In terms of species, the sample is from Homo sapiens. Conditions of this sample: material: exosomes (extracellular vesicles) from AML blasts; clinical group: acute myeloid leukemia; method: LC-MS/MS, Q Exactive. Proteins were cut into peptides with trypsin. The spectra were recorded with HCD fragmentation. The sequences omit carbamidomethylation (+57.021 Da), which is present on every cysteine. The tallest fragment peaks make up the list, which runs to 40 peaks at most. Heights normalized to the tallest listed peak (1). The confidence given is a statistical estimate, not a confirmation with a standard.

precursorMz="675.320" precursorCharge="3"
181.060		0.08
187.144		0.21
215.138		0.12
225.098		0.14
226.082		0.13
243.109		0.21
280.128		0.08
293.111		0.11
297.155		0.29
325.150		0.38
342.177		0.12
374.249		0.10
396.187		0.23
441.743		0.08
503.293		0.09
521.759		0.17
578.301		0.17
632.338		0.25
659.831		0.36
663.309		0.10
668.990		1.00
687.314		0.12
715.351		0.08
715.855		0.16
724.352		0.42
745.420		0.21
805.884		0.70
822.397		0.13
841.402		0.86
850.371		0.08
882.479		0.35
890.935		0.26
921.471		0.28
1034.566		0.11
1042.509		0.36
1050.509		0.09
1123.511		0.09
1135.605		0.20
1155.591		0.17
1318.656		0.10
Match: QNVAYEYLCHLEEAKR with an M+1 precursor (prob. 0.90)
Cleavages seen: 12 of 15 | Protein match: Ras GTPase-activating-like protein IQGAP1 (IQGAP1, P46940) | Neutral mass: 2022.938 Da (M+1 peak)
Annotation: b2-H2O at 225.098; b2-NH3 at 226.082; b2 at 243.109; int YE at 293.111; b3-NH3 at 325.150; b3 at 342.177; y3 at 374.249; b4-NH3 at 396.187; y7²⁺ at 441.743; y4 at 503.293; y8²⁺ at 521.759; y9²⁺ at 578.301; y5 at 632.338; y10²⁺ at 659.831; p-H2O³⁺ at 668.990; b6-H2O at 687.314; y11-H2O²⁺ at 715.351; y11-H2O²⁺ isotope at 715.855; y11²⁺ at 724.352; y6 at 745.420; y12²⁺ at 805.884; y13²⁺ at 841.402; b7-H2O at 850.371; y7 at 882.479; y14²⁺ at 890.935; y8 at 1042.509; y9 at 1155.591; y10 at 1318.656